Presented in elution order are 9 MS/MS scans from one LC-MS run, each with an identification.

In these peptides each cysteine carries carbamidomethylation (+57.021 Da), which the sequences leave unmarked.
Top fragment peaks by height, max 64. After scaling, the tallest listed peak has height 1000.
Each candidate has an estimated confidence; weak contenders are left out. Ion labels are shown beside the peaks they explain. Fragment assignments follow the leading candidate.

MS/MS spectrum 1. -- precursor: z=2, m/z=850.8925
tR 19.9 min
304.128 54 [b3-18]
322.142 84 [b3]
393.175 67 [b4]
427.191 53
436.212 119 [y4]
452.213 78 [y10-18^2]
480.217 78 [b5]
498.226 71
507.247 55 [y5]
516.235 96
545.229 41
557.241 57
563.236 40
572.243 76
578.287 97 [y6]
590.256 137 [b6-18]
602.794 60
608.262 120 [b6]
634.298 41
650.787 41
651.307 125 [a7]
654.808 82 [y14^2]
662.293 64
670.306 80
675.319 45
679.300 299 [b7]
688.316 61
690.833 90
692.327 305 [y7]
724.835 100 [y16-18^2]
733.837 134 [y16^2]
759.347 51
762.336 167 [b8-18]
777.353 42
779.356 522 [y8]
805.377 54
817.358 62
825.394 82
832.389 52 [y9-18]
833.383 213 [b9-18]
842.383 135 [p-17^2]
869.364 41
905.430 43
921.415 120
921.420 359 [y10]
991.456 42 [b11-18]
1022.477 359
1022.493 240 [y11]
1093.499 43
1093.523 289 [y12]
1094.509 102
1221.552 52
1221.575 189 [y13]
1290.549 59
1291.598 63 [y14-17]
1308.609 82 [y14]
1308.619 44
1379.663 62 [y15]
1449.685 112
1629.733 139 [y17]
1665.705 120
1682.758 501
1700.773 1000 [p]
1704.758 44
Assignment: AYSASQATAASNAASSSR
Confidence: near certain, 99%
Mods: none
Chemical formula: C67H109N23O29
Calculated monoisotopic mass: 1699.7762 Da
Intensity explained: 66%
Protein: Fibroin 2A (A0A8K1SRZ6)
Measured neutral mass: 1699.770 Da

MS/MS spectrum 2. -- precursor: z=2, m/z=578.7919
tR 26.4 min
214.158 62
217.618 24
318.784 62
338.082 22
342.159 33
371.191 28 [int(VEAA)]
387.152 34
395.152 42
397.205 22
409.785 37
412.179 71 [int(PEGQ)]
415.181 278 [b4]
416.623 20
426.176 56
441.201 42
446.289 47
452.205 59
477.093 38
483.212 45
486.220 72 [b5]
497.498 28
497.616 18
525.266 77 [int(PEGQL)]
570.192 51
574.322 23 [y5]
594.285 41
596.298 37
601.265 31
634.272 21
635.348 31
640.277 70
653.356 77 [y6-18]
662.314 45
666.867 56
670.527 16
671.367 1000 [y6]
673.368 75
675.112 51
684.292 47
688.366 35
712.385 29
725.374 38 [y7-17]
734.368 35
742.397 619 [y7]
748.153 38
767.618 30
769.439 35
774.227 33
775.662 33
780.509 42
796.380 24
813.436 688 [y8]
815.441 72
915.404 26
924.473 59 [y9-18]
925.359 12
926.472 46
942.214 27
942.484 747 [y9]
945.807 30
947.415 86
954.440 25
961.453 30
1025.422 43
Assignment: DVEAAPEGQLK
Confidence: near certain, 99%
Mods: none
Chemical formula: C49H81N13O19
Calculated monoisotopic mass: 1155.5772 Da
Intensity explained: 65%
Measured neutral mass: 1155.569 Da

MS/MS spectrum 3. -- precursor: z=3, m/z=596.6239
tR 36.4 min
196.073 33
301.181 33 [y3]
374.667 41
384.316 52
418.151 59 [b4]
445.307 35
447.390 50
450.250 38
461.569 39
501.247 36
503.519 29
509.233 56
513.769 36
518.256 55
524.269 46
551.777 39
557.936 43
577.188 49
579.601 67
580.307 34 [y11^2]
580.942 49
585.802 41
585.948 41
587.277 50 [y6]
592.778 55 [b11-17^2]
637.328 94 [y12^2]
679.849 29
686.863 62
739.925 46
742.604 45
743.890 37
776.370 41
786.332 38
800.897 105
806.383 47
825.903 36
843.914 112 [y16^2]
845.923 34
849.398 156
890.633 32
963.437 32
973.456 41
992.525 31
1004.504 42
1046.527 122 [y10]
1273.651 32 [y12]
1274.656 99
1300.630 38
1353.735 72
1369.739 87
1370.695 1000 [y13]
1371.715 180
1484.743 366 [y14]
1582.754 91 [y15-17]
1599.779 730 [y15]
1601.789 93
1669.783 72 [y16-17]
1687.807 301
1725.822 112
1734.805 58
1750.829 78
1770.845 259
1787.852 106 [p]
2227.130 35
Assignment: TSDNPNIGRFVGNDGPK
Confidence: near certain, 99%
Mods: none
Chemical formula: C75H118N24O27
Calculated monoisotopic mass: 1786.8598 Da
Intensity explained: 49%
Measured neutral mass: 1786.850 Da

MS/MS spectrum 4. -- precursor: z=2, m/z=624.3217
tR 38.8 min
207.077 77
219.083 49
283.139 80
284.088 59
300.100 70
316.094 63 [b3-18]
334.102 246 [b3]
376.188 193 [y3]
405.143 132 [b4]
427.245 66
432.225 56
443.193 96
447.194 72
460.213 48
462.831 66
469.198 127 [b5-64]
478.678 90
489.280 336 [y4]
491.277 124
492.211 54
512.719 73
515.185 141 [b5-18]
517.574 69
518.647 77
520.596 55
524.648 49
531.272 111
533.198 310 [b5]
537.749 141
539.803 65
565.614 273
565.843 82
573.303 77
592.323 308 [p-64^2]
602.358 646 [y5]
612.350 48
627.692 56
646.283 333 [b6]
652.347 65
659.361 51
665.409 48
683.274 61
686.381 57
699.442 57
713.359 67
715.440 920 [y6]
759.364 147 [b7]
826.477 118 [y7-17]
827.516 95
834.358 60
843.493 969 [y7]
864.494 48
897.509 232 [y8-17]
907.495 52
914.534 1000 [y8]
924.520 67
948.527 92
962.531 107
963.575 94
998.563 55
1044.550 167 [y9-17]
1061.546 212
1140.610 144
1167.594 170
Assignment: DAM[Oxidation]AQILINSR
Confidence: near certain, 99%
Mods: oxidation on M3
Chemical formula: C51H90N16O18S
Calculated monoisotopic mass: 1246.6340 Da
Intensity explained: 63%
Measured neutral mass: 1246.629 Da

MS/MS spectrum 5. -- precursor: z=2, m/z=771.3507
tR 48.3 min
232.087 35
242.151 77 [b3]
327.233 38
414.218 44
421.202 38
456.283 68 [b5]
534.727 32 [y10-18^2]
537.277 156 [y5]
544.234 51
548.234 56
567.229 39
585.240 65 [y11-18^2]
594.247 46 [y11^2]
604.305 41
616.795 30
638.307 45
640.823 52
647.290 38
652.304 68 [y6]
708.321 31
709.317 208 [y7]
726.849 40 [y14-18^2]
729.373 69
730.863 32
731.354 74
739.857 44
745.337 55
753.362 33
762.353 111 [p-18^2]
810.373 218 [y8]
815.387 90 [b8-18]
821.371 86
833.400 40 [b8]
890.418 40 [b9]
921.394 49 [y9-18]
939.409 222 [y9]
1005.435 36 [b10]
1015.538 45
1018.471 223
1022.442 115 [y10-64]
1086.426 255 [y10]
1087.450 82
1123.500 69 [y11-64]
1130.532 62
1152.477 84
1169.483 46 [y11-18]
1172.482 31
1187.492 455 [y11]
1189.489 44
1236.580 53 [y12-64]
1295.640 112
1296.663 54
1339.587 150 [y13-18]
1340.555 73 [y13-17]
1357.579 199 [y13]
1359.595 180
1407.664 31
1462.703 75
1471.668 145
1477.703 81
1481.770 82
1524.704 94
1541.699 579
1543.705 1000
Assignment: ALGLTM[Oxidation]ETGDFGGTR
Confidence: very likely, 90%
Mods: oxidation on M6
Chemical formula: C64H104N18O24S
Calculated monoisotopic mass: 1540.7192 Da
Intensity explained: 43%
Measured neutral mass: 1540.687 Da

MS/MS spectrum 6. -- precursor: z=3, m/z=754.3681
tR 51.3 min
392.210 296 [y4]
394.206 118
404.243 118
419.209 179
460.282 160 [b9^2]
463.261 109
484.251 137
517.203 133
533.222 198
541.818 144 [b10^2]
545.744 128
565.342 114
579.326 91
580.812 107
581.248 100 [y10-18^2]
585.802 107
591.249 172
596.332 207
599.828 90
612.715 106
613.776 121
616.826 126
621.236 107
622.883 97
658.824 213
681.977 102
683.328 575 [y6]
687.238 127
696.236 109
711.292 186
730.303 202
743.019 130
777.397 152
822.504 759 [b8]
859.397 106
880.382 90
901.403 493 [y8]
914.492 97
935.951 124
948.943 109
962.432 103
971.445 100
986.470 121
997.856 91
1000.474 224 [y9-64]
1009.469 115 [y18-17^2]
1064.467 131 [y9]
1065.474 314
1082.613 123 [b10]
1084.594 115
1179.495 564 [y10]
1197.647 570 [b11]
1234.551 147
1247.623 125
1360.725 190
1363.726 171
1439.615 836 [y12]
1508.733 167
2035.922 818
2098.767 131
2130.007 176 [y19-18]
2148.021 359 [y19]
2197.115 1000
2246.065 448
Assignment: ILIKPGAEPYDYM[Oxidation]AYQTGSK
Confidence: very likely, 90%
Mods: oxidation on M13
Chemical formula: C103H157N23O32S
Calculated monoisotopic mass: 2260.1086 Da
Intensity explained: 40%
Measured neutral mass: 2260.082 Da

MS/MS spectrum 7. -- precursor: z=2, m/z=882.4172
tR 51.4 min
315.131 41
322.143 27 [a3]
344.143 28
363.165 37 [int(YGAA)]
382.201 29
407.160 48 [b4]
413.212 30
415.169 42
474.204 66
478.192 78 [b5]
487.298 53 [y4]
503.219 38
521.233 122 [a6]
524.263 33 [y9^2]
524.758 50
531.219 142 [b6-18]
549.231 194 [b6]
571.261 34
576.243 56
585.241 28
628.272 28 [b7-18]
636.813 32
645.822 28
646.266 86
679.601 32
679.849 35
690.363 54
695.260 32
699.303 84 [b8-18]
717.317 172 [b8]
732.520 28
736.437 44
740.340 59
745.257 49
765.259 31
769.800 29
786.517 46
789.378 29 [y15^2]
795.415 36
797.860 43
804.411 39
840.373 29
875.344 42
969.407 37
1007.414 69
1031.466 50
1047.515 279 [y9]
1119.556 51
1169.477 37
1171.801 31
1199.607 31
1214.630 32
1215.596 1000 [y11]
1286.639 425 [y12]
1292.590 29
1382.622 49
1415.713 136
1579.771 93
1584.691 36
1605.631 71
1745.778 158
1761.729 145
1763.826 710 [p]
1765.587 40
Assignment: GEYGAAPAPFNSDLQAR
Confidence: very likely, 90%
Mods: none
Chemical formula: C77H114N22O26
Calculated monoisotopic mass: 1762.8275 Da
Intensity explained: 60%
Measured neutral mass: 1762.820 Da

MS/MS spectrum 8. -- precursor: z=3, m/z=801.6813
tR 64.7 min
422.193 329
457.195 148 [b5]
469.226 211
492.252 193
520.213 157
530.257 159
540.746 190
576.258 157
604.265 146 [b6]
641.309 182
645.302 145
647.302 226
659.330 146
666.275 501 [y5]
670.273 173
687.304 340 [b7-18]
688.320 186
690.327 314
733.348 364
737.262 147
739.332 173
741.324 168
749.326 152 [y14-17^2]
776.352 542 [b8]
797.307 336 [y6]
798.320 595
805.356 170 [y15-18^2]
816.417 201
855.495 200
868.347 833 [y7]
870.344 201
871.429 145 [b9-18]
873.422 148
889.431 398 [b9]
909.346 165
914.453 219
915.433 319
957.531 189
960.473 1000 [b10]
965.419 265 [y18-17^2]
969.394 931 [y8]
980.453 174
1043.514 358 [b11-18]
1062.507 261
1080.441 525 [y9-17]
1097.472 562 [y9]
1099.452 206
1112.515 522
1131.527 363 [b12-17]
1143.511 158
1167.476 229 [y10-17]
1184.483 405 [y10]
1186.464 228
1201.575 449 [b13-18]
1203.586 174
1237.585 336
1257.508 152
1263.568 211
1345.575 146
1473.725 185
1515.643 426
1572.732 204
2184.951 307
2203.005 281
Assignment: AQGEAFTALATSASQTAMDEM[Oxidation]QK
Confidence: very likely, 85%
Mods: oxidation on M21
Chemical formula: C98H159N27O39S2
Calculated monoisotopic mass: 2402.0730 Da
Intensity explained: 47%
Measured neutral mass: 2402.022 Da

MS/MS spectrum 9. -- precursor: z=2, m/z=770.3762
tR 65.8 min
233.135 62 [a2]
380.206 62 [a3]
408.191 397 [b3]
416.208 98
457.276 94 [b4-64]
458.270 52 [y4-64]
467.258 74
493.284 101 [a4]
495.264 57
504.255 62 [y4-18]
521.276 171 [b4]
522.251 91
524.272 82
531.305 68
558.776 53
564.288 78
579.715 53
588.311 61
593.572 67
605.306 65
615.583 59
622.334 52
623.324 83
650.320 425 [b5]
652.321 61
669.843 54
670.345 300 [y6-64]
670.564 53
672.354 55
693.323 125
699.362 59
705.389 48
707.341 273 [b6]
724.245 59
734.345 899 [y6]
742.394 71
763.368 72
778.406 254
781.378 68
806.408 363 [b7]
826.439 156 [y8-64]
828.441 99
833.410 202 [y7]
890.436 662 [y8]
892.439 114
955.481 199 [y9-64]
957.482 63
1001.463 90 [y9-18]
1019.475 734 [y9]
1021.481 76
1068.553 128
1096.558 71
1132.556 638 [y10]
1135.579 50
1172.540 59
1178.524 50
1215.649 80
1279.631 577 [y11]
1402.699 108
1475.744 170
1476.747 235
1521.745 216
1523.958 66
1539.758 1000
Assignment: M[Oxidation]LFLEGVPDM[Oxidation]VTR
Confidence: near certain, 99%
Mods: oxidation on M1 and oxidation on M10
Chemical formula: C67H110N16O21S2
Calculated monoisotopic mass: 1538.7473 Da
Intensity explained: 59%
Measured neutral mass: 1538.738 Da

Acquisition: The protein sample was treated with trypsin for digestion. What were the spectra measured on? timsTOF Pro.